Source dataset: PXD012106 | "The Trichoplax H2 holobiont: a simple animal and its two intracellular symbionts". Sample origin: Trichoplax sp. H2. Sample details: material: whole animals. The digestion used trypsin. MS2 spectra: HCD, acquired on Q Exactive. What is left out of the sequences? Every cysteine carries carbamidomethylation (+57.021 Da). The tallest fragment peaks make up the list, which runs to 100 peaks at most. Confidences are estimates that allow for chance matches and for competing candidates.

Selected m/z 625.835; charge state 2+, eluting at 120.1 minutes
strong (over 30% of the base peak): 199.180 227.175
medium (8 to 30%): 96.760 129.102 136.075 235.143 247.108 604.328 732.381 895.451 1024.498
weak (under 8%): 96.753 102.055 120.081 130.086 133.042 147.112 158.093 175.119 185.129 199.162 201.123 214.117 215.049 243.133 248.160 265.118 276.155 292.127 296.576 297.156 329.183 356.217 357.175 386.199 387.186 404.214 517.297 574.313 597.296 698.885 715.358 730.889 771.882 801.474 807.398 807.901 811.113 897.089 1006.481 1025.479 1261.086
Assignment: LIEYQSIQEK [confident]
Modifications: none
Molecular formula: C56H91N13O19
Intensity explained: 70%
Backbone bonds with an ion: 8 of 9
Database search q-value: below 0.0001
Identified fragments:
- 147.112: y1
- 276.155: y2
- 404.214: y3
- 517.297: y4
- 604.328: y5
- 732.381: y6
- 895.451: y7
- 1024.498: y8
- 227.175: b2
- 356.217: b3
- 129.102: y1-H2O
- 130.086: y1-NH3
- 386.199: y3-H2O
- 387.186: y3-NH3
- 715.358: y6-NH3
- 1006.481: y8-H2O
- 199.180: a2
- 201.123: internal SI
- 243.133: internal IE
- 292.127: internal YQ
- 329.183: internal QSI
- 102.055: Imm-E
- 136.075: Imm-Y